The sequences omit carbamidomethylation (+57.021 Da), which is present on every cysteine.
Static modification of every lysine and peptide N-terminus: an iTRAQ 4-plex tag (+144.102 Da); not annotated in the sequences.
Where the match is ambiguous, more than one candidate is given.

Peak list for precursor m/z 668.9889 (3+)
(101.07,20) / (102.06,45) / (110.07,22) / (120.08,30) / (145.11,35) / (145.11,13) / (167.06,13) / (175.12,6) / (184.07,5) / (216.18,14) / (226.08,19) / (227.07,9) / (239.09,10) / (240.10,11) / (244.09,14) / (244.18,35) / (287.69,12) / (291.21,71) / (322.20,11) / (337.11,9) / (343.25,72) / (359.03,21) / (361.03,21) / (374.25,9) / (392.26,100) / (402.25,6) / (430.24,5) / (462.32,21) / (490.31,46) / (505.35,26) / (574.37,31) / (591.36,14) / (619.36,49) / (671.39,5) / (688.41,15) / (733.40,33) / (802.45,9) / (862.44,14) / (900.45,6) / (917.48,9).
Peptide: VVFENEQDNNS[Phospho]LTK, 0.99
Calculated mass: 2003.9445 Da
Error: +0.2 ppm
Intensity explained: 81%
Measured neutral mass: 2003.945 Da
Order taken from the database: Q7-S11
Peak labels: Q immonium = 101.07, E immonium = 102.06, F immonium = 120.08, cleaved tag = 145.11, a1 = 216.18, internal EN-H2O = 226.08, internal EN = 244.09, b1 = 244.18, y4-H3PO4(2+) = 287.69, y1 = 291.21, b2 = 343.25, y2-H2O = 374.25, y2 = 392.26, a3 = 462.32, b3 = 490.31, y3 = 505.35, y4-H3PO4 = 574.37, a4 = 591.36, b4 = 619.36, y5-H3PO4 = 688.41, b5 = 733.40, y6-H3PO4 = 802.45, b6 = 862.44, y7-H3PO4 = 917.48

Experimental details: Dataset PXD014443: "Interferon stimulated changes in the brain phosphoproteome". Sample origin: Mus musculus. Recorded for this sample: material: primary astrocytes; extract: singly phosphorylated peptides; fraction: 2. Digestion of the proteins employed trypsin. Run on Q Exactive.